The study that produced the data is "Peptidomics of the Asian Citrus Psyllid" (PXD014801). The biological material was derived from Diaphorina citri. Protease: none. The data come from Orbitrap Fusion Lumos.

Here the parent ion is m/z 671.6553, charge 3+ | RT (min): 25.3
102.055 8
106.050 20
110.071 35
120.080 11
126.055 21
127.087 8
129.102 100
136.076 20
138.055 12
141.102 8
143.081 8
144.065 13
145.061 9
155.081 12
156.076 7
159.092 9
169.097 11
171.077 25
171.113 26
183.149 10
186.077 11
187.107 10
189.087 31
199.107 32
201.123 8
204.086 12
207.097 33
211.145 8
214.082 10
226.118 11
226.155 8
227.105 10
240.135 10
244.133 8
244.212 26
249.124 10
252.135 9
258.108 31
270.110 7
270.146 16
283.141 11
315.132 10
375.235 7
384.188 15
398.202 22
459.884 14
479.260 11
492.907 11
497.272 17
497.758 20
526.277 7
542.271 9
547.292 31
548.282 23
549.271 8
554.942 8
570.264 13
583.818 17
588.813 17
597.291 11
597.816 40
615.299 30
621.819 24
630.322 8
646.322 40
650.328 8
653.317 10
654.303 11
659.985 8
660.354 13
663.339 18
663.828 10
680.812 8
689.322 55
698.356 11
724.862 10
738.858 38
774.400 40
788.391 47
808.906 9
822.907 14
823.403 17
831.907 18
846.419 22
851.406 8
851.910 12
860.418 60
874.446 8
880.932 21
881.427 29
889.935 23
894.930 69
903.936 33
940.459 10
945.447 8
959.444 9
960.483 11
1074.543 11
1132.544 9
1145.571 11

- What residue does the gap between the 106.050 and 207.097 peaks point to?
  Gap of 101.047 observed, consistent with residue mass 101.048 for threonine (T).

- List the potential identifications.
  SREKEAEEFRDVVSGSTS
Estimated probability: 0.99

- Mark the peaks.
  894.93 = b16-H2O²⁺ | 860.42 = b15²⁺ | 689.32 = b11²⁺ | 788.39 = b13²⁺ | 738.86 = b12²⁺ | 207.10 = y2 | 903.94 = b16²⁺ | 189.09 = y2-H2O | 106.05 = y1 | 831.91 = b14²⁺ | 823.40 = b14-NH3²⁺ | 822.91 = b14-H2O²⁺ | 851.91 = b15-NH3²⁺ | 120.08 = imm(F) | 959.44 = b8 | 851.41 = b15-H2O²⁺ | 680.81 = b11-NH3²⁺ | 102.06 = imm(E) | 630.32 = b5 | 945.45 = b17-H2O²⁺

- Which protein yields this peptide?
  NADH dehydrogenase [ubiquinone] 1 beta subcomplex subunit 5, mitochondrial (LOC103508853, A0A3Q0IS94), residues 175 to 192.

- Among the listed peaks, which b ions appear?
  b5, b8, b11, b12, b13, b14, b15 and b16.

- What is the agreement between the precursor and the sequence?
  Using the theoretical m/z of 671.6555, one obtains an error of -0.3 ppm.